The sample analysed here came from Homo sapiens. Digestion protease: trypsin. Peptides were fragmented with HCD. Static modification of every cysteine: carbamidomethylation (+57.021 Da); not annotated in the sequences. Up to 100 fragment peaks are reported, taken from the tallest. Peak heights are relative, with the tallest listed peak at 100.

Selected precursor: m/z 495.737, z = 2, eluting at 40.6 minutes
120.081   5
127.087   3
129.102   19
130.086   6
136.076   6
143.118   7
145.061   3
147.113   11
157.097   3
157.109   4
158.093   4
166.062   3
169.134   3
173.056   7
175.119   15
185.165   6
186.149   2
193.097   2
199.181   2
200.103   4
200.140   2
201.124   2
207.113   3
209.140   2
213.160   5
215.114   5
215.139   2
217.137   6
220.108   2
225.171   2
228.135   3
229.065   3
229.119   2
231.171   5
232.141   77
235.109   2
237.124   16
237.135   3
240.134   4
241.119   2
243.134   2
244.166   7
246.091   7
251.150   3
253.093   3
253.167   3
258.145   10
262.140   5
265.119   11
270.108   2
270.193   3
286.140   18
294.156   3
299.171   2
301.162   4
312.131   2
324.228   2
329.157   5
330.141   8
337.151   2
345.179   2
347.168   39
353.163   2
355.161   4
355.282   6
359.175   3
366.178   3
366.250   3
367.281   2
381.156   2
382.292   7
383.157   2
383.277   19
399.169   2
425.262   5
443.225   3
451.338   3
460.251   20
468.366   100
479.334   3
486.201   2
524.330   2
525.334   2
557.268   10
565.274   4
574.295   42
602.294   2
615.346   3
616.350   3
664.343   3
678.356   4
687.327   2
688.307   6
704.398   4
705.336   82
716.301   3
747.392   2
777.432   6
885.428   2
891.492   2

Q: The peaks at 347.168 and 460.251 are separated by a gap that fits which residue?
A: They sit 113.083 apart, and that matches leucine or isoleucine (L/I) (residue mass 113.084).

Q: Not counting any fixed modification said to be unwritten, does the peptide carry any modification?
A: Yes, it has deamidation on N7.

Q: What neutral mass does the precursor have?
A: 989.459 Da [(m/z − 1.00728) × 2].

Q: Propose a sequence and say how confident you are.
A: DGIMNLN[Deamidated]GR
How sure: high, 99%

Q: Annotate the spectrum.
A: 175.119 = y1 | 232.141 = y2 | 347.168 = y3 | 460.251 = y4 | 574.295 = y5 | 705.336 = y6 | 173.056 = b2 | 286.140 = b3 | 157.109 = y1-H2O | 158.093 = y1-NH3 | 215.114 = y2-NH3 | 329.157 = y3-H2O | 330.141 = y3-NH3 | 443.225 = y4-NH3 | 557.268 = y5-NH3 | 688.307 = y6-NH3 | 399.169 = b4-H2O | 145.061 = a2 | 258.145 = a3 | 200.140 = internal NL-CO | 201.124 = internal LN[Deamidated]-CO | 228.135 = internal NL | 229.119 = internal LN[Deamidated] | 246.091 = internal MN | 359.175 = internal IMN

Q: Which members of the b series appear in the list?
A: b2 and b3.

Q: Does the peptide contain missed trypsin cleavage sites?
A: None present.